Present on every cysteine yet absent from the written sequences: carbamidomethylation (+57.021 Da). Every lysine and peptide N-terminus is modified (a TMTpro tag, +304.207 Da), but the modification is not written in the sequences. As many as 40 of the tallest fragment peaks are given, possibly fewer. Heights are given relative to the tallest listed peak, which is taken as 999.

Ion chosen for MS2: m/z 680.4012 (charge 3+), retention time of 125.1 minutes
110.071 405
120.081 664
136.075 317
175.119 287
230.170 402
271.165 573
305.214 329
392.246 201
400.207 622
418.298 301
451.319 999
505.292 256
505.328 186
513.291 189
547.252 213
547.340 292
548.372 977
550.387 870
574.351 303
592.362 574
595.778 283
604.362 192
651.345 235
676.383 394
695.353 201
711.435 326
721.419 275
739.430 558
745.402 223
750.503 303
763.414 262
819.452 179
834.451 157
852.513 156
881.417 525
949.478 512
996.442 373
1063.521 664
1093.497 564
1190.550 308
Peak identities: 305.214 [cleaved tag]; 418.298 [b1]; 451.319 [y1]; 547.340 [b2]; 550.387 [y2]; 676.383 [b3]; 745.402 [b4-H2O]; 750.503 [y4]; 763.414 [b4]; 834.451 [b5]; 949.478 [b6]; 1063.521 [b7]
Possible identities: {"LEESADNILSIVK": "99%"}
Modified residues: only the fixed ones | Molecular formula: C78[13C]14H157N17[15N]4O29 | Precursor error: +0.5 ppm | Source protein: Regulatory factor X-associated protein (RFXAP, O00287) | Species: Homo sapiens | Measured neutral mass: 2038.182 Da | Residues the ladder does not order: S10-I11
Likely co-fragmented peptide: SISFIPPDGEFELMR [z=3] - 175.119 [y1]; 505.328 [b2]; 592.362 [b3]; 695.353 [y5]; 739.430 [b4]; 852.513 [b5]; 881.417 [y7]; 996.442 [y8]; 1093.497 [y9]; 1190.550 [y10]

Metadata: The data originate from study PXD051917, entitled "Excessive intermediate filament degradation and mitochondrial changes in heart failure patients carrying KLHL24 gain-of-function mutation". The sample comes from Homo sapiens. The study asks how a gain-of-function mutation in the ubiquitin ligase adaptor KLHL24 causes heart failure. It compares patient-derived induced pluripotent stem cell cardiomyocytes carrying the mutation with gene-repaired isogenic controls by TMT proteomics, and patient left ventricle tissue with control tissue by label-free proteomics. Proteins were digested with trypsin. The mass spectrometer used was Orbitrap Exploris 480, with HCD as the fragmentation method.